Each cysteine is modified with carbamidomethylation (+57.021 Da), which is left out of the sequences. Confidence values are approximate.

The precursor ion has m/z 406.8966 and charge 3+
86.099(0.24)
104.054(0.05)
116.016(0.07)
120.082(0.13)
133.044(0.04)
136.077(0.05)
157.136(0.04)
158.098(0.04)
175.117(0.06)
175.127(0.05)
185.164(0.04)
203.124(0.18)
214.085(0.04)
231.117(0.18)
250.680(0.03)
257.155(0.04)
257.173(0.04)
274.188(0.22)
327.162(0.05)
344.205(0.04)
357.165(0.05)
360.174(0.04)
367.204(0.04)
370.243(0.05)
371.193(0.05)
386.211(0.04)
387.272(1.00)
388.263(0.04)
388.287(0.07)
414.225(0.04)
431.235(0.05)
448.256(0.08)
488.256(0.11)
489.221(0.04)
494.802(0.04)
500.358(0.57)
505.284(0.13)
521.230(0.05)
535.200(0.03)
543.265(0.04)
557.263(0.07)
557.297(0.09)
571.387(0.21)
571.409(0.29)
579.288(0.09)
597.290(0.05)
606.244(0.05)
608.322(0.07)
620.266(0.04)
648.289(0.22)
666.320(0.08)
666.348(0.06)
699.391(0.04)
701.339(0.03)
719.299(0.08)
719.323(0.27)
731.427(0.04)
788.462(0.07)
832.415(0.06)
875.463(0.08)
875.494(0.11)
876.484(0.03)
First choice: MVLSGCAIIVR
Estimated probability: 0.99
Mods: only the fixed ones
Formula: C52H95N15O14S2
Precursor error: +4.5 ppm
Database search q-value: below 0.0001
Protein match: Staphylococcal nuclease domain-containing protein 1 (SND1, Q7KZF4)
Protein positions: 26-36
Neutral mass: 1217.668 Da
Stretches of unproven order: M1-V2
Interpreted peaks: 175.117 y(1) | 274.188 y(2) | 387.272 y(3) | 500.358 y(4) | 250.680 y(4)(2+) | 571.387 y(5) | 731.427 y(6) | 231.117 b(2) | 344.205 b(3) | 431.235 b(4) | 488.256 b(5) | 648.289 b(6) | 719.323 b(7) | 832.415 b(8) | 370.243 y(3)-17 | 386.211 y(7)-17(2+) | 203.124 a(2) | 86.099 Imm-L/I | 104.054 Imm-M | 133.044 Imm-C(cam)

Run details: Organism: Homo sapiens. Sample details: strain: 585A1 induced pluripotent stem cell line; material: cells. Proteins were subjected to digestion with trypsin. What were the spectra measured on? TripleTOF 5600.